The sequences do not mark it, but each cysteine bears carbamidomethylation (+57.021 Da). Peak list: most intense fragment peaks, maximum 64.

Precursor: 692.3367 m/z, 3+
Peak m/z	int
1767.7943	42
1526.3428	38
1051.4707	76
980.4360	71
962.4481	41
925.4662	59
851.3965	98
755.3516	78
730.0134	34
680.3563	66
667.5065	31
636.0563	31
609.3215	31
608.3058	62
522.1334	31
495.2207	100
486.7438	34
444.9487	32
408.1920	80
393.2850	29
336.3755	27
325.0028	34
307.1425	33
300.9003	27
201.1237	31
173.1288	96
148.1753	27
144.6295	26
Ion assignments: 307.1425 [y2 +CK], 408.1920 [y3 +T], 495.2207 [y4 +S], 608.3058 [y5 +I], 851.3965 [y7 +DQ], 980.4360 [y8 +E], 1051.4707 [y9 +A], 755.3516 [b7], 925.4662 [b9 +IG], 173.1288 [internal VT-CO], 201.1237 [internal VT]
Interpretation: NPDVTIDIGVAEDQISTCK 99%
Cleavages seen: 9 of 18; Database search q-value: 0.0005; Protein match: Mediator of RNA polymerase II transcription subunit 1.1 (sop-3, Q9N4G4); Residues: 107-125; Neutral mass: 2073.988 Da

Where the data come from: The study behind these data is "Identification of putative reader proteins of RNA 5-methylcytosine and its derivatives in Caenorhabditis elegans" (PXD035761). Species: Caenorhabditis elegans. Recorded for this sample: material: whole worm lysate, RNA bait pulldown; time: gravid adult; medium: NGM plates with E. coli HB101. Proteins were proteolysed with trypsin. For these measurements the instrument was Q Exactive. Fragment peaks have been charge-reduced to 1+ wherever their charge could be determined.